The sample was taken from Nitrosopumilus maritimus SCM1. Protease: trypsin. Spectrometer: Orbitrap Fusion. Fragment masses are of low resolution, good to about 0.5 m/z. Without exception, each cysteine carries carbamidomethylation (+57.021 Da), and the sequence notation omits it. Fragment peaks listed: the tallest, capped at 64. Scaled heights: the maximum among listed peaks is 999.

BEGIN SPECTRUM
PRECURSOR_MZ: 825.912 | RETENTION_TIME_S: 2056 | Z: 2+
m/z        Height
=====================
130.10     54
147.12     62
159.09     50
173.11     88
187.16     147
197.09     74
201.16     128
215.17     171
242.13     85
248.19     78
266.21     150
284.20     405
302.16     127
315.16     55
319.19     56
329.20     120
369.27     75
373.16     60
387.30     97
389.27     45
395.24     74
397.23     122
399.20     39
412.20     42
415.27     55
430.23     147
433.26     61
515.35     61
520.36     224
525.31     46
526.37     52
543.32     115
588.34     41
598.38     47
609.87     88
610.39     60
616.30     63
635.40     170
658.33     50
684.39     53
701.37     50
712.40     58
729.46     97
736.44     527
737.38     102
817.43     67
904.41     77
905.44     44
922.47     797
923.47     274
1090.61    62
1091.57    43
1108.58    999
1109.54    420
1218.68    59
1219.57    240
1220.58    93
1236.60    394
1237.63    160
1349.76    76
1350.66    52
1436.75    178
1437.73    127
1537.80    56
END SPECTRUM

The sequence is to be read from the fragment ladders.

A precursor at m/z 825.912 with charge 2+ means a neutral mass of 1649.809 Da.

y ladder, read from the C-terminal end, beginning with water plus a proton (19.018):
y1 147.12: +128.10 = K/Q
y2 248.19: +101.07 = T
y3 319.19: +71.00 = A
y4 433.26: +114.07 = N
y5 520.36: +87.10 = S
y6 635.40: +115.04 = D
y7 736.44: +101.04 = T
y8 922.47: +186.03 = W
y9 1108.58: +186.11 = W
y10 1236.60: +128.02 = K/Q
y11 1349.76: +113.16 = L/I
y12 1436.75: +86.99 = S
y13 1537.80: +101.05 = T
Spacing between the final y ion and MH+: 113.02 = L/I

b series (read from the N-terminus; start 1.007, a proton):
b2 215.17: +214.16 = a gap consistent with D + V, or L/I + T
b3 302.16: +86.99 = S
b5 543.32: +241.16 = a gap consistent with K/Q + L/I
b6 729.46: +186.14 = W
b ion 1218.68: +489.22 = a stretch that the mass alone does not identify

ITSLQWWTDSNATK, calculated mass 1649.805 Da, is the peptide that was matched. Caveat: nothing in these steps tells L from I or K from Q.

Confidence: 99%
Identified fragments:
m/z 1108.58: y(9)
m/z 922.47: y(8)
m/z 736.44: y(7)
m/z 1109.54: y(9)+i
m/z 284.20: b(3)-H2O
m/z 1236.60: y(10)
m/z 923.47: y(8)+i
m/z 1219.57: y(10)-NH3
m/z 520.36: y(5)
m/z 1436.75: y(12)
m/z 215.17: b(2)
m/z 635.40: y(6)
m/z 1237.63: y(10)+i
m/z 187.16: a(2)
m/z 302.16: b(3)
m/z 1437.73: y(12)+i
m/z 397.23: b(4)-H2O
m/z 543.32: b(5)
m/z 737.38: y(7)+i
m/z 387.30: a(4)
m/z 729.46: b(6)
m/z 1220.58: y(10)-NH3+i
m/z 609.87: y(10)-H2O^2
m/z 248.19: y(2)
m/z 904.41: y(8)-H2O
m/z 1349.76: y(11)
m/z 197.09: b(2)-H2O
m/z 147.12: y(1)
m/z 1090.61: y(9)-H2O
m/z 433.26: y(4)
m/z 515.35: a(5)
m/z 1218.68: b(10)
m/z 712.40: b(6)-NH3
m/z 319.19: y(3)
m/z 1537.80: y(13)
m/z 130.10: y(1)-NH3
m/z 526.37: b(5)-NH3
m/z 1350.66: y(11)+i
m/z 159.09: imm W
m/z 701.37: a(6)
m/z 525.31: b(5)-H2O